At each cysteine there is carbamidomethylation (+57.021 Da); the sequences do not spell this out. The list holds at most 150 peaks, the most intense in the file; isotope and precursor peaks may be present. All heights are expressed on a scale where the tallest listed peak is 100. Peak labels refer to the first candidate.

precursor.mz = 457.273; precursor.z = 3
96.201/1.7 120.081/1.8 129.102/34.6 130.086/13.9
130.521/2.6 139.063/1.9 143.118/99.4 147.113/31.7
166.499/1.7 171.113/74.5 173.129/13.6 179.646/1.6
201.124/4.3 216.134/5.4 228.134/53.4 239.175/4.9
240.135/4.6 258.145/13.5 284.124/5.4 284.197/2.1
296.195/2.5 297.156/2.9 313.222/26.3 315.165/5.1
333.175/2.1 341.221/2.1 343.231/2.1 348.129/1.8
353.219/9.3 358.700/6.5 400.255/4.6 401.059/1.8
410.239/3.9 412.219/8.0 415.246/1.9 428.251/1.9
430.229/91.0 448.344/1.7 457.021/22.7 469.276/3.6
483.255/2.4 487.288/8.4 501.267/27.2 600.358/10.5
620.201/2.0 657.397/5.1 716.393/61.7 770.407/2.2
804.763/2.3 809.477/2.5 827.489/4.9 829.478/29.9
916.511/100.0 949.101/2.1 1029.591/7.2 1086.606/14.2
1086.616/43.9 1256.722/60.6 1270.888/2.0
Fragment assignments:
147.113 → y1 +K
333.175 → y3 +GE
430.229 → y4 +P
501.267 → y5 +A
716.393 → y7 +SK
358.700 → y7 2+
829.478 → y8 +L
415.246 → y8 2+
916.511 → y9 +S
1029.591 → y10 +L
1086.616 → y11 +G
600.358 → y12 2+ +L
1256.722 → y13 +G
171.113 → b2 +IG
284.197 → b3 +L
341.221 → b4 +G
129.102 → y1-H2O
130.086 → y1-NH3
258.145 → y2-H2O
315.165 → y3-H2O
412.219 → y4-H2O
483.255 → y5-H2O
143.118 → a2
313.222 → a4
173.129 → internal LS-CO
201.124 → internal LS
216.134 → internal SK
228.134 → internal GLG
284.124 → internal PGE
400.255 → internal LSKA
Best match: IGLGLSLSKAPGEK
Conf.: 0.99
Protein: Putative CPISPR-associated protein (NVIE_017360, A0A060HKK0)
Protein positions: 509-522
Measured neutral mass: 1368.797 Da
Order not shown by the fragments: S8-K9, G12-E13

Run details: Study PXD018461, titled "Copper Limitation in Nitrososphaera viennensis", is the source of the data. The sample analysed here came from Nitrososphaera viennensis EN76. The sample: strain: EN76; material: cells; treatment: copper limitation (TETA chelator); time: 13 days; extract: TRIzol protein extract. The sample was digested using trypsin. For these measurements the instrument was Q Exactive Plus. These are deconvoluted peaks, so an ion of higher charge, the precursor included, can appear at its 1+ m/z.